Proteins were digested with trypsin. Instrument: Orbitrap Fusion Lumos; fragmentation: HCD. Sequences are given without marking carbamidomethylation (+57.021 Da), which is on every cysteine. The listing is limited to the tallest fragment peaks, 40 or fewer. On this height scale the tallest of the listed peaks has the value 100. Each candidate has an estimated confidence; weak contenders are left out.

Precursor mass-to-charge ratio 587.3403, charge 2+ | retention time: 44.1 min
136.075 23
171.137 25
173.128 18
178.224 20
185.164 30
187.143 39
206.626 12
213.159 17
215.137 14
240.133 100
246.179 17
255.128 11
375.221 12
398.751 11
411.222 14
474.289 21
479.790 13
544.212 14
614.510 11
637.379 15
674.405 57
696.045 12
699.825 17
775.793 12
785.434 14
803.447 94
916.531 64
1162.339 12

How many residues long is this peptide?
The peptide has 11 residues.

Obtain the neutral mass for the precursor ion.
Using (m/z − 1.00728) × 2, the mass is 1172.666 Da.

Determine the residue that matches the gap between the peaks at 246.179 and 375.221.
The interval measures 129.042 and matches glutamate (E), residue mass 129.043.

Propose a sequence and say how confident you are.
GTVIESIVEVK, probability 0.99

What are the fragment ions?
185.164  internal VI-CO
213.159  internal VI
240.133  b3-H2O
246.179  y2
375.221  y3
474.289  y4
674.405  y6
785.434  y7-H2O
803.447  y7
916.531  y8